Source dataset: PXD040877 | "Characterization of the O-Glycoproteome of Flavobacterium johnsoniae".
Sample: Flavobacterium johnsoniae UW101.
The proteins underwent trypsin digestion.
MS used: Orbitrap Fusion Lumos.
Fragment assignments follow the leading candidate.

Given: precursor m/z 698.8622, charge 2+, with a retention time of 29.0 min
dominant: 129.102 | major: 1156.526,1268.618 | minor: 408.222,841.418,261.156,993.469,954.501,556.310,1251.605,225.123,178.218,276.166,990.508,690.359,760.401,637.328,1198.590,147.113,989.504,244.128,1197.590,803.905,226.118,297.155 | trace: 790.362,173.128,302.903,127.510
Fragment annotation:
y1: 147.113
y2: 261.156
y3: 408.222
y5: 637.328
y7: 841.418
y8: 954.501
y10: 1197.590
y11: 1268.618
b5: 556.310
b7: 760.401
b9: 989.504
y1-H2O: 129.102
y2-NH3: 244.128
y11-NH3: 1251.605
b3-NH3: 297.155
prec-NH3(2+): 690.359
b9 M+1: 990.508
y10 M+1: 1198.590
Candidates, best first: {"KANEIGFTQFNK": "secure"}
Molecular formula: C63H97N17O19 | Precursor mass error: -3.4 ppm | Intensity explained: 73% | Bond coverage: 8 of 11 | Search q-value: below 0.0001 | Taxon: Flavobacterium johnsoniae | Residues the ladder does not order: N3-E4, G6-F7, T8-Q9